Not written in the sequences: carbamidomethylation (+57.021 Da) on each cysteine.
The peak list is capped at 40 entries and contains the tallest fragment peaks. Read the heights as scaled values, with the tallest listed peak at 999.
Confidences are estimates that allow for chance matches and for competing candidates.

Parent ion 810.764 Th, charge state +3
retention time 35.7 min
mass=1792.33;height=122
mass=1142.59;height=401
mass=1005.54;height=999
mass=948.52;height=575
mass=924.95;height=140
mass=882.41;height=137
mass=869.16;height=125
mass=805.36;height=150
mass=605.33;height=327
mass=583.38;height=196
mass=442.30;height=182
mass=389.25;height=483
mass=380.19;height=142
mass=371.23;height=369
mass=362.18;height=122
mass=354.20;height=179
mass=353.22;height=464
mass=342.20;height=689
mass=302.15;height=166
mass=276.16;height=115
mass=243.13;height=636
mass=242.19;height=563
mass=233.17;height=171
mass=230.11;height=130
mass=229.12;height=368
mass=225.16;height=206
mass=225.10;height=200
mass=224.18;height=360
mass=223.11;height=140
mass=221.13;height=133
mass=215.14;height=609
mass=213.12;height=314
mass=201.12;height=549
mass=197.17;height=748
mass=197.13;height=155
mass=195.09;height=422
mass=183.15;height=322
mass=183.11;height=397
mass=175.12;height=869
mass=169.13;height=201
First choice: KLEVLFTNDLDHGPFVSETLR
Reliability: 90%
Lower-ranked matches: -
Mods: none; Molecular formula: C110H172N28O34; Bond coverage: 9 of 20; Species: Vibrio anguillarum; Neutral mass: 2429.270 Da
Interpreted peaks: [(1005.54, "y_9"), (175.12, "y_1"), (342.20, "int LEV"), (243.13, "int LE"), (215.14, "int TL"), (948.52, "y_8"), (242.19, "b_2"), (201.12, "int EV-28"), (389.25, "y_3"), (353.22, "b_3-18"), (195.09, "int HG"), (1142.59, "y_10"), (371.23, "b_3"), (229.12, "int EV"), (224.18, "b_2-18"), (605.33, "y_5"), (225.16, "b_2-17"), (583.38, "b_5"), (354.20, "b_3-17"), (302.15, "int GPF"), (197.13, "int TL-18")]

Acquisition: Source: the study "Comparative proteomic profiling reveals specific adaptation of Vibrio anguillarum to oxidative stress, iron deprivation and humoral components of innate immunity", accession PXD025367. Source organism: Vibrio anguillarum. Protease for the digest: trypsin. Spectra were recorded on Q Exactive using HCD fragmentation.